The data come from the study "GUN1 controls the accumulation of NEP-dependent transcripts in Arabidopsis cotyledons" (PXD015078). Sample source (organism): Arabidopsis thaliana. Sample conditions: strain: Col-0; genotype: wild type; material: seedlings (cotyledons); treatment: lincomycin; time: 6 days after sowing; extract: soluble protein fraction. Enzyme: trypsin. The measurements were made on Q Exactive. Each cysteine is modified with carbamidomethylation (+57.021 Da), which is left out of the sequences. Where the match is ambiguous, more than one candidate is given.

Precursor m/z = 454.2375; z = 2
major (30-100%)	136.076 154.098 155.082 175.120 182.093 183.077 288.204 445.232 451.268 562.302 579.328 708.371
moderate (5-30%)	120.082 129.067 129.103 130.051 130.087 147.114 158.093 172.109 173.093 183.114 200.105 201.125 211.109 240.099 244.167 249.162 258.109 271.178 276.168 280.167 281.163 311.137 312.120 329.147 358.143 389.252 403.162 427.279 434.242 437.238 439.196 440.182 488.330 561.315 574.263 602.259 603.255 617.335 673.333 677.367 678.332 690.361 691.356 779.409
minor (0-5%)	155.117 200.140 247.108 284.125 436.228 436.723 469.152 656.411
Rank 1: QAEQYLR
Estimated confidence: 99%
PTMs: none
Molecular formula: C39H62N12O13
Monoisotopic mass: 906.4559 Da
Residues the ladder does not order: none
Ions assigned: 136.076 is immonium Y | 158.093 is y1-17 | 172.109 is a2 | 175.120 is y1 | 182.093 is b2-18 | 183.077 is b2-17 | 200.105 is b2 | 240.099 is internal EQ-18 | 258.109 is internal EQ | 271.178 is y2-17 | 288.204 is y2 | 311.137 is b3-18 | 312.120 is b3-17 | 329.147 is b3 | 434.242 is y3-17 | 439.196 is b4-18 | 440.182 is b4-17 | 445.232 is parent-18^2 | 451.268 is y3 | 561.315 is y4-18 | 562.302 is y4-17 | 579.328 is y4 | 602.259 is b5-18 | 690.361 is y5-18 | 708.371 is y5 | 779.409 is y6